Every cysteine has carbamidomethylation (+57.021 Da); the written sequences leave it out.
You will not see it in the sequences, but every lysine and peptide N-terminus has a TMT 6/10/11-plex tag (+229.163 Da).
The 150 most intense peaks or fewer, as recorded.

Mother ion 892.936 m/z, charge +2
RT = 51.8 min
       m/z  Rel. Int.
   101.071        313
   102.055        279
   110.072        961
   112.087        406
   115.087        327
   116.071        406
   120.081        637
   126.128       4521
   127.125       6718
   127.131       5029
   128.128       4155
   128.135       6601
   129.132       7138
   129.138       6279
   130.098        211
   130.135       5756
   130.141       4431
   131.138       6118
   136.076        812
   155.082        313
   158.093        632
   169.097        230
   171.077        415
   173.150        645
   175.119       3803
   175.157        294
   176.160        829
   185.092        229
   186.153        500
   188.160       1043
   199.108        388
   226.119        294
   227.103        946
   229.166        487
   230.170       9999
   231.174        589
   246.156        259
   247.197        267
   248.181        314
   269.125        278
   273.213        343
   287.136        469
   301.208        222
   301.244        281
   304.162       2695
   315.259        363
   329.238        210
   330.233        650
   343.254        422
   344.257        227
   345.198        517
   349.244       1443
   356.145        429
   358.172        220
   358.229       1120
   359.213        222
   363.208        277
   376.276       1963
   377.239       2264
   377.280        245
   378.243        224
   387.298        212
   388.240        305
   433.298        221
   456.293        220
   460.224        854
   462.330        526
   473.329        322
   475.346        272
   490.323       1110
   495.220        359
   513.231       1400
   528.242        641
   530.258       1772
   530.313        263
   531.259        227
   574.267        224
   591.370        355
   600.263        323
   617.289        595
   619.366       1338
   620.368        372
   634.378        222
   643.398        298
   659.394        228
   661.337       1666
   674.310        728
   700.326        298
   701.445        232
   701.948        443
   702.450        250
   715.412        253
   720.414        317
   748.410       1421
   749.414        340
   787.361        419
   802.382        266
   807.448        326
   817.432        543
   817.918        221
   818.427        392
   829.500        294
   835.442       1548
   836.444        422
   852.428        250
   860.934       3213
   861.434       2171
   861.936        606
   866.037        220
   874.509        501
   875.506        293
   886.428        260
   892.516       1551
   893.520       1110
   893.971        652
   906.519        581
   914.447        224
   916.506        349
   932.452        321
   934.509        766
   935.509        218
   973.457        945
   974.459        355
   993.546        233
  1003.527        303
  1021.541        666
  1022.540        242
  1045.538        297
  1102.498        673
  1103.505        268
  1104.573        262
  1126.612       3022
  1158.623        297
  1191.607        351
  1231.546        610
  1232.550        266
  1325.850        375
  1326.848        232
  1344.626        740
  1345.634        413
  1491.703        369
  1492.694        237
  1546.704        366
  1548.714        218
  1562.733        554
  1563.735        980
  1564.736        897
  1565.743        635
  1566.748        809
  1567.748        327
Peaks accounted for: 175.12 [y1] | 304.16 [y2] | 530.26 [y4] | 617.29 [y5] | 377.24 [b1] | 490.32 [b2] | 619.37 [b3] | 748.41 [b4] | 835.44 [b5] | 934.51 [b6] | 1021.54 [b7] | 158.09 [y1-NH3] | 287.14 [y2-NH3] | 513.23 [y4-NH3] | 600.26 [y5-NH3] | 700.33 [y6-CH4SO] | 787.36 [y7-CH4SO] | 886.43 [y8-CH4SO] | 973.46 [y9-CH4SO] | 1102.50 [y10-CH4SO] | 1231.55 [y11-CH4SO] | 1344.63 [y12-CH4SO] | 817.43 [b5-H2O] | 916.51 [b6-H2O] | 1003.53 [b7-H2O] | 1104.57 [b8-CH4SO] | 1191.61 [b9-CH4SO] | 349.24 [a1] | 462.33 [a2] | 591.37 [a3] | 720.41 [a4] | 807.45 [a5] | 906.52 [a6] | 993.55 [a7] | 860.93 [parent-CH4SO 2+] | 356.15 [internal PEE] | 102.06 [Imm-E] | 112.09 [Imm-R-NH3] | 120.08 [Imm-F] | 230.17 [whole tag] | 126.13 [tag reporter] | 127.13 [tag reporter] | 127.13 [tag reporter] | 128.13 [tag reporter] | 128.14 [tag reporter] | 129.13 [tag reporter] | 129.14 [tag reporter] | 130.14 [tag reporter] | 130.14 [tag reporter] | 131.14 [tag reporter] | 231.17 [whole tag 13C] | 378.24 [b1 13C] | 531.26 [y4 13C] | 620.37 [b3 13C] | 749.41 [b4 13C] | 836.44 [b5 13C] | 861.43 [parent-CH4SO 2+ 13C] | 861.94 [parent-CH4SO 2+ 13C2] | 935.51 [b6 13C] | 974.46 [y9-CH4SO 13C] | 1022.54 [b7 13C] | 1103.51 [y10-CH4SO 13C] | 1232.55 [y11-CH4SO 13C] | 1345.63 [y12-CH4SO 13C]
Best candidate: FLEESVSM[Oxidation]SPEER
Match confidence: confident
Calculated monoisotopic mass: 1783.8501 Da
Share of listed intensity explained: 72%

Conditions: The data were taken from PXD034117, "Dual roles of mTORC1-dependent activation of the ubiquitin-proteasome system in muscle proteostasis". Derived from Mus musculus. Conditions of this sample: material: skeletal muscle. The proteins were cleaved with trypsin. The peptides were measured on Q Exactive HF.